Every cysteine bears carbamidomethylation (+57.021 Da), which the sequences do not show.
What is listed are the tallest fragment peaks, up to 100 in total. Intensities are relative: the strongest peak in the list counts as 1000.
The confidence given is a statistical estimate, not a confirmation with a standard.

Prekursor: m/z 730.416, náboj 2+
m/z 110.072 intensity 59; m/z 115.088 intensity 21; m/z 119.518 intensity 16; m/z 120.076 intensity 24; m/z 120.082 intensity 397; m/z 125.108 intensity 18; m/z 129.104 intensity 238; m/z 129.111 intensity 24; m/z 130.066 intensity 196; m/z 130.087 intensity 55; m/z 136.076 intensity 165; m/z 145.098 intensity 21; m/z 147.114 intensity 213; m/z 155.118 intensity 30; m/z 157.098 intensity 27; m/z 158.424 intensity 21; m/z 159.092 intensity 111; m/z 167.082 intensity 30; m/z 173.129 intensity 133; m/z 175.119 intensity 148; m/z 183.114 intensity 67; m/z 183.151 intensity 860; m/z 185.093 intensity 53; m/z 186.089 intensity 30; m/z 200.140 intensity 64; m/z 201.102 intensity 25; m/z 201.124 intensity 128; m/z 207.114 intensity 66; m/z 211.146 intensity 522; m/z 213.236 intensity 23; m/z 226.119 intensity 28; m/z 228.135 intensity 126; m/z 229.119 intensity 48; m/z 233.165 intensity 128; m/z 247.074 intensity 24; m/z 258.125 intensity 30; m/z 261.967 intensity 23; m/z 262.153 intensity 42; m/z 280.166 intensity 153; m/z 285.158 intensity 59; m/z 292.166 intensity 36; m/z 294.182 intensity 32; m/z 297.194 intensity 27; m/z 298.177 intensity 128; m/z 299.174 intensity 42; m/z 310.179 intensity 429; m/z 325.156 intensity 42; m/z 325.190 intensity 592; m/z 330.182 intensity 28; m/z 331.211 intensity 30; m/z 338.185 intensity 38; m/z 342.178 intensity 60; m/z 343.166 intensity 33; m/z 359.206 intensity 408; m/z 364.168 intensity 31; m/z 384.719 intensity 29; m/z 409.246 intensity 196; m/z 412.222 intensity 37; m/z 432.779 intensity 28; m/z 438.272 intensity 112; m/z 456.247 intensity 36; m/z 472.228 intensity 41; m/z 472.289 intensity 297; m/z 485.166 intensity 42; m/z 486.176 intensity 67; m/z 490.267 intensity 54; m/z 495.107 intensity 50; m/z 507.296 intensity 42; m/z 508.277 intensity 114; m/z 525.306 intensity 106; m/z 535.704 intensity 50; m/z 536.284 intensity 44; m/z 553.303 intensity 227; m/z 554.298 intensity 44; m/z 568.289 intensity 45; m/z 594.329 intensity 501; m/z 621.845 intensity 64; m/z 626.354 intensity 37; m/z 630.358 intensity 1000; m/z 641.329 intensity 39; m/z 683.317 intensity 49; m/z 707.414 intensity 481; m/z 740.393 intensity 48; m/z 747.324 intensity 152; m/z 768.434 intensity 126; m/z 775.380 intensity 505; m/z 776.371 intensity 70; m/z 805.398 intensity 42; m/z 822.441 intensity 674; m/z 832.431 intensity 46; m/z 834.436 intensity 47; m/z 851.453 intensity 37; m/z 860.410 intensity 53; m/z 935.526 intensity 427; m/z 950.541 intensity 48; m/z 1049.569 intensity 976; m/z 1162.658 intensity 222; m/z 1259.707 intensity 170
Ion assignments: 147.11 y1 | 310.18 y2 | 409.25 y3 | 594.33 y5 | 707.41 y6 | 822.44 y7 | 935.53 y8 | 1049.57 y9 | 1162.66 y10 | 1259.71 y11 | 630.36 y11(2+) | 201.12 b2 | 298.18 b3 | 525.31 b5 | 129.10 y1-H2O | 130.09 y1-NH3 | 292.17 y2-H2O | 621.85 y11-NH3(2+) | 183.11 b2-H2O | 280.17 b3-H2O | 507.30 b5-H2O | 508.28 b5-NH3 | 173.13 a2 | 157.10 int. SP-CO | 167.08 int. SP-H2O | 183.15 int. PL-CO | 185.09 int. SP | 186.09 int. GQ | 200.14 int. LN-CO | 211.15 int. PL | 228.14 int. LN | 229.12 int. LD | 285.16 int. GQV | 299.17 int. IGQ | 325.19 int. PLN | 343.17 int. NLD | 412.22 int. SPLN | 438.27 int. PLNL | 456.25 int. LNLD | 553.30 int. PLNLD | 136.08 Y immonium
Peptide call: LSPLNLDIGQVYK
ID confidence: 0.99
PTMs: none; Chemical formula: C67H110N16O20; Theoretical neutral mass: 1458.8082 Da; Intensity explained: 69%; Source protein: L-aminoadipate-semialdehyde dehydrogenase-phosphopantetheinyl transferase (AASDHPPT, Q9NRN7); Location: 202-214; Order taken from the database: L1-S2, G9-Q10

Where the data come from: Sampled organism(s): Homo sapiens. Dissociation method: HCD.